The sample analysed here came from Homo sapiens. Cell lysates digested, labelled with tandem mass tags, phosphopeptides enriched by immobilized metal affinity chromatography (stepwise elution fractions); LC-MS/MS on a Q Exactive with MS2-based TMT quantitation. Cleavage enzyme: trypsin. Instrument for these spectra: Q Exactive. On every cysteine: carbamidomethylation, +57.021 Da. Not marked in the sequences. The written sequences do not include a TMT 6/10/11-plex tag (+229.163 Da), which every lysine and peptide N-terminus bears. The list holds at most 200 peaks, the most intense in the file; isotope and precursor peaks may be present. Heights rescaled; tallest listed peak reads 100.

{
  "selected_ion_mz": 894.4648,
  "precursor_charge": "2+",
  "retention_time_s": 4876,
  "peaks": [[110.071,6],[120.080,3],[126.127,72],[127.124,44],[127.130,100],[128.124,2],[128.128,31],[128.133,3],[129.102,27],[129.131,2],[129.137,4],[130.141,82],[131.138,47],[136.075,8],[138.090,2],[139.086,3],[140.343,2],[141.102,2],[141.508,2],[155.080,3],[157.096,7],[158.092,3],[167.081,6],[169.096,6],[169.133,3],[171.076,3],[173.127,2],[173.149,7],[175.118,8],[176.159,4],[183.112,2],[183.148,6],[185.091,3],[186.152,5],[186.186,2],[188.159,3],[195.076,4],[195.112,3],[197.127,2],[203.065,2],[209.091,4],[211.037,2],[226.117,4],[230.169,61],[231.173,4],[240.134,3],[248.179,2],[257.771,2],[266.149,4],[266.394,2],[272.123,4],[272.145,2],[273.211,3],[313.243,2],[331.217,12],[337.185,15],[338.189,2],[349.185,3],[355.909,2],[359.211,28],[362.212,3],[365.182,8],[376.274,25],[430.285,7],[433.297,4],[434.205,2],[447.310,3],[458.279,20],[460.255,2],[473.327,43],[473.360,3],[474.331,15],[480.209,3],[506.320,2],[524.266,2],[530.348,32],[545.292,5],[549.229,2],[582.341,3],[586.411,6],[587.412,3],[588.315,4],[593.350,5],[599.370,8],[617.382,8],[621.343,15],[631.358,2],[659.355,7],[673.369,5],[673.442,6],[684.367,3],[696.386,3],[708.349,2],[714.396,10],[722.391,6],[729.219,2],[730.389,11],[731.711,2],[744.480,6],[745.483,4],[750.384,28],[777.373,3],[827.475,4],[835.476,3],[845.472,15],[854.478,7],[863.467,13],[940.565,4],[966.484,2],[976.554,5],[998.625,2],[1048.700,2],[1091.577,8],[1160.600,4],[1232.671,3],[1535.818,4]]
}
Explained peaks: 376.274 y1 +K, 433.297 y2 +G, 530.348 y3 +P, 359.211 b1 +E, 458.279 b2 +V, 621.343 b3 +Y, 750.384 b4 +E, 863.467 b5 +L, 976.554 b6 +L, 1091.577 b7 +D, 599.370 y4-H3PO4, 714.396 y5-H3PO4, 827.475 y6-H3PO4, 940.565 y7-H3PO4, 1232.671 y9-H3PO4, 1160.600 b8-H3PO4, 331.217 a1, 430.285 a2, 593.350 a3, 722.391 a4, 835.476 a5, 845.472 precursor-H3PO4²⁺, 136.075 Y immonium, 230.169 intact tag, 126.127 reporter, 127.124 reporter, 127.130 reporter, 128.124 reporter, 128.128 reporter, 128.133 reporter, 129.131 reporter, 129.137 reporter, 130.141 reporter, 131.138 reporter, 231.173 intact tag isotope
ID: EVYELLDS[Phospho]PGK (99%)
Calculated monoisotopic mass: 1786.9160 Da
Mass error: -0.5 ppm
Bonds covered: 10 of 10
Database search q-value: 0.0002
Species: Homo sapiens
Stretches of unproven order: none